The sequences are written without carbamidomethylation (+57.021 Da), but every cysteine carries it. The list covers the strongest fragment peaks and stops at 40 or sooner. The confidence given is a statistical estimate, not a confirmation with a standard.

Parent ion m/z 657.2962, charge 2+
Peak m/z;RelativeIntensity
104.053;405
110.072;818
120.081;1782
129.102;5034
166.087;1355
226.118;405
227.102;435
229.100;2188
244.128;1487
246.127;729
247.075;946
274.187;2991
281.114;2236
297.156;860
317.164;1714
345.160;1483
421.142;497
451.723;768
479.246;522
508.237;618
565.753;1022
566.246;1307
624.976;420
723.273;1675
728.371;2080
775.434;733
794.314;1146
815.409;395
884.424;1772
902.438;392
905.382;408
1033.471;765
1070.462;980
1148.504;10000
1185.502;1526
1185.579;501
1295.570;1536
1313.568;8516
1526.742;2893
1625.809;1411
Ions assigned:
y1: 166.087
y2: 281.114
y6: 723.273
y7: 794.314
y9: 1070.462
y10: 1185.502
b2: 244.128
b6: 728.371
b7: 815.409
b8: 902.438
b8 2+: 451.723
b9: 1033.471
b10: 1148.504
b2-H2O: 226.118
b2-NH3: 227.102
b8-H2O: 884.424
b9-H2O 2+: 508.237
b10-H2O 2+: 565.753
b10-NH3 2+: 566.246
int. MD: 247.075
int. SSMD: 421.142
imm(M): 104.053
imm(H): 110.072
imm(F): 120.081
Best candidate: KDYLAHSSMDF
Certainty: 0.99
Formula: C58H84N14O19S
Theoretical neutral mass: 1312.5758 Da
Error: +1.6 ppm
Intensity explained: 52%
Cleavages seen: 9 of 10
Protein match: Probable ATP-dependent RNA helicase DDX41 (DDX41, Q9UJV9)
Species: Homo sapiens
Stretches of unproven order: Y3-L4

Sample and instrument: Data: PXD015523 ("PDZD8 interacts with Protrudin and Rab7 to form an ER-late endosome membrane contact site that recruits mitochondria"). Organism: Homo sapiens. Sample conditions: strain: HCT116; material: cells; treatment: DSP crosslinking; extract: immunoprecipitation, on-bead tryptic digest. The digesting enzyme was trypsin. For these measurements the instrument was Q Exactive Plus. Fragments with a clear isotope pattern were recalculated as singly charged ions.